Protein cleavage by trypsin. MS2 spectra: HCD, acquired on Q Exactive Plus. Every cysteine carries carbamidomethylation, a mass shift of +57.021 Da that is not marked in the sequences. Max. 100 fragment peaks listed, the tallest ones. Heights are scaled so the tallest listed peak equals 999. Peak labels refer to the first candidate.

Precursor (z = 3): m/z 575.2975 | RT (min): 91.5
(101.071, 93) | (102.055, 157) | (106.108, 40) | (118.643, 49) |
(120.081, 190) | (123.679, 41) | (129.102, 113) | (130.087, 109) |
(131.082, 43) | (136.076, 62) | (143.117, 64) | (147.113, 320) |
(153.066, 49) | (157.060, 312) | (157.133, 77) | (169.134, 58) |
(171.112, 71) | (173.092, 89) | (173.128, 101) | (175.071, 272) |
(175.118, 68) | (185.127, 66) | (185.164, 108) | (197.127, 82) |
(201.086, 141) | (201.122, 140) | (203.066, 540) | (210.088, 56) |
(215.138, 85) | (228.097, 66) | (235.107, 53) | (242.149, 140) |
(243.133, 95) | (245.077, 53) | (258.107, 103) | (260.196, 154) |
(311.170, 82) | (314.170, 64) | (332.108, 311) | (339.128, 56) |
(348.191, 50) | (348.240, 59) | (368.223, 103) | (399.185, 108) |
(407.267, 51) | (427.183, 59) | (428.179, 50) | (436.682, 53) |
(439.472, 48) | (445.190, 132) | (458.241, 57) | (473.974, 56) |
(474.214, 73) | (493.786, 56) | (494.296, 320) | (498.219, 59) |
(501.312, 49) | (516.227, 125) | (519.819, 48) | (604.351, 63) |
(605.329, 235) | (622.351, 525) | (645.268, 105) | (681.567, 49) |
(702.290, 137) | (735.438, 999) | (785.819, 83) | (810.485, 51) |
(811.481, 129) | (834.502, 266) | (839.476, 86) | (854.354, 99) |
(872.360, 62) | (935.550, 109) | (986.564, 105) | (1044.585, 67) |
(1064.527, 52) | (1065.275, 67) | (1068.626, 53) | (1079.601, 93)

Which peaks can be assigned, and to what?
ion	m/z
imm. Q	101.071
imm. E	102.055
imm. F	120.081
y1-H2O	129.102
y1-NH3	130.087
y1	147.113
internal-LA-CO	157.133
internal-AE-CO	173.092
internal-TV-CO	173.128
a2	175.071
internal-LA	185.127
internal-AE	201.086
internal-TV	201.122
b2	203.066
internal-EL-CO	215.138
internal-SF	235.107
internal-IQ	242.149
internal-EL	243.133
internal-DE	245.077
internal-AEG	258.107
y2	260.196
internal-ELA	314.170
b3	332.108
internal-SFL	348.191
y6 2+	368.223
y3	407.267
b4-H2O	427.183
b4	445.190
y4	494.296
b5-H2O	498.219
b5	516.227
y5-NH3	605.329
y5	622.351
b6	645.268
b7	702.290
y6	735.438
y7	834.502
b9-H2O	872.360
y8	935.550
y10	1079.601

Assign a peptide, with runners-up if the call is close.
SDELAEGSTVIQSFLK (99%)

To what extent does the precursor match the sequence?
We calculate m/z 575.2965, so the error is +1.8 ppm.